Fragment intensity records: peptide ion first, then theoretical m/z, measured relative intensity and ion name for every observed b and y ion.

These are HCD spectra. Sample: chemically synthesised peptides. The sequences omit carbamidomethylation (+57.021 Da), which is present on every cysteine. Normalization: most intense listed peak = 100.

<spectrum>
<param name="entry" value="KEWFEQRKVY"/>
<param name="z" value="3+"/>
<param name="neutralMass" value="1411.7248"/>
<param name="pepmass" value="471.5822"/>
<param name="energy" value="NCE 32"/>
<masses>182.08 258.14 281.15 347.21 409.24 411.73 444.22 485.26 502.75 565.35 566.80 578.30 591.29 616.33 642.82 693.40 720.34 822.45 969.52 1004.49</masses>
<heights>100 13 13 13 6 5 8 30 10 14 23 36 7 11 40 37 4 50 62 22</heights>
<ion>"y1" "b2" "y2" "y5²⁺" "y3" "y6²⁺" "b3" "y7²⁺" "b7²⁺" "y4" "b8²⁺" "y8²⁺" "b4" "b9²⁺" "y9²⁺" "y5" "b5" "y6" "y7" "b7"</ion>
</spectrum>

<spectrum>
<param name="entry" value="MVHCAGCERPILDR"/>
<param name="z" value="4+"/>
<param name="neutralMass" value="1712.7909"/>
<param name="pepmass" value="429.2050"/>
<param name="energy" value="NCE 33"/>
<masses>175.12 184.59 231.12 264.61 290.15 307.19 353.52 368.18 385.24 396.20 403.23 449.76 495.23 516.31 529.77 551.22 558.28 593.80 613.37 656.29 673.82 742.35</masses>
<heights>40 1 1 1 7 3 2 6 11 3 11 19 55 2 28 2 66 41 25 3 100 5</heights>
<ion>"y1" "b3²⁺" "b2" "b4²⁺" "y2" "y5²⁺" "y8³⁺" "b3" "y6²⁺" "y10³⁺" "y3" "y7²⁺" "y12³⁺" "y4" "y8²⁺" "b9²⁺" "y9²⁺" "y10²⁺" "y5" "b11²⁺" "y11²⁺" "y12²⁺"</ion>
</spectrum>

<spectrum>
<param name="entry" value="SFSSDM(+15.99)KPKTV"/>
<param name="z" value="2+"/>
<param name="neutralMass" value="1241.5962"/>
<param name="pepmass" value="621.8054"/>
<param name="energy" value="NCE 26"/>
<masses>219.13 235.11 322.14 347.23 360.21 409.17 417.72 444.28 461.24 504.76 512.74 524.20 563.27 572.38 578.29 671.23 719.41 799.33 834.44 896.38 921.47 1008.50 1024.48</masses>
<heights>21 62 20 4 2 3 2 31 11 97 8 10 41 8 19 5 23 13 17 2 38 100 20</heights>
<ion>"y2" "b2" "b3" "y3" "y6²⁺" "b4" "y7²⁺" "y4" "y8²⁺" "y9²⁺" "b9²⁺" "b5" "b10²⁺" "y5" "y10²⁺" "b6" "y6" "b7" "y7" "b8" "y8" "y9" "b9"</ion>
</spectrum>

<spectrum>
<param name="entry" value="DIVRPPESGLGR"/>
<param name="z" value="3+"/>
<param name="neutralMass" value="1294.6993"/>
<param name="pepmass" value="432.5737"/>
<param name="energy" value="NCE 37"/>
<masses>175.12 229.12 232.14 242.65 291.17 345.22 358.19 402.25 406.72 476.25 484.29 484.77 489.28 534.30 590.84 618.32 715.37 807.44 812.43 894.47 951.49</masses>
<heights>23 8 6 1 1 5 8 10 24 9 6 21 31 100 2 7 17 1 59 1 1</heights>
<ion>"y1" "b2" "y2" "b4²⁺" "b5²⁺" "y3" "y7²⁺" "y4" "y8²⁺" "b9²⁺" "b4" "y9²⁺" "y5" "y10²⁺" "y11²⁺" "y6" "y7" "b7" "y8" "b8" "b9"</ion>
</spectrum>